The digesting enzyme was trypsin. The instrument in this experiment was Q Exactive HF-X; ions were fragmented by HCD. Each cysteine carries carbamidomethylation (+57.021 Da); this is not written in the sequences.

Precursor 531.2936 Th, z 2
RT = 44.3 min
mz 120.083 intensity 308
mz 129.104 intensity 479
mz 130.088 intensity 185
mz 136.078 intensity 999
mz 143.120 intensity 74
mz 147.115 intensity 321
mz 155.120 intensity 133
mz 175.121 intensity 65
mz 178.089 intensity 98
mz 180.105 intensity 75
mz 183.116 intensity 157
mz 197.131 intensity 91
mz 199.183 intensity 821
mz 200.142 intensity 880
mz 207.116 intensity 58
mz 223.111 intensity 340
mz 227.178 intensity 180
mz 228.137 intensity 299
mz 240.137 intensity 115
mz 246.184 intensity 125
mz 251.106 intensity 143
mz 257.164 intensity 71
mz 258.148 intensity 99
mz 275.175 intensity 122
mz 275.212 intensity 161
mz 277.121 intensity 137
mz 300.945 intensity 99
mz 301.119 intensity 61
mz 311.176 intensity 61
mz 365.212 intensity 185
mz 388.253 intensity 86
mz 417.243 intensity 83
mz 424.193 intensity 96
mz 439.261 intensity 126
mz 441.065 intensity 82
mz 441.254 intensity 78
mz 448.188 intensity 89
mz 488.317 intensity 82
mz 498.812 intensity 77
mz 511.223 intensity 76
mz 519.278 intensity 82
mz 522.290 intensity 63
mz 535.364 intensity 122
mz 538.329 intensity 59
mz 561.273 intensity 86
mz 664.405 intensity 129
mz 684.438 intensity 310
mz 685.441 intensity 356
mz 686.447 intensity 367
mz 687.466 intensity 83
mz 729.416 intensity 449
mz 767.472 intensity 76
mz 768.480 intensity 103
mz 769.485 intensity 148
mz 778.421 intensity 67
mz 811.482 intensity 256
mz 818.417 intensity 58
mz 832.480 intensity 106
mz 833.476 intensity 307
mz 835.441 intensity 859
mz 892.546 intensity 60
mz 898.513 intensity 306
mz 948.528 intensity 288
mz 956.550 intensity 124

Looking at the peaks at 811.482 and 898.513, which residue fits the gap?
Here the gap is 87.031, a match for serine (S) with its residue mass of 87.032.

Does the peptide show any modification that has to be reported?
None to report.

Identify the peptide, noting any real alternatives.
YSFEFIKK
Match confidence: 99%

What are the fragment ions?
120.083	immonium F
129.104	y1-H2O
130.088	y1-NH3
136.078	immonium Y
147.115	y1
223.111	a2
251.106	b2
275.212	y2
424.193	int FEF
511.223	int SFEF
522.290	parent-H2O(2+)
535.364	y4
664.405	y5
811.482	y6
898.513	y7

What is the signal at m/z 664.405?
The ion y5 gives the peak at m/z 664.405; it corresponds to the last 5 residues (EFIKK), charge 1+.

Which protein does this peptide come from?
Ribonucleoside-diphosphate reductase (CKN69_03935, A0A7Z8D0Y5, Carnobacterium divergens), residues 89 to 96 (other genes whose proteins hold it: 2).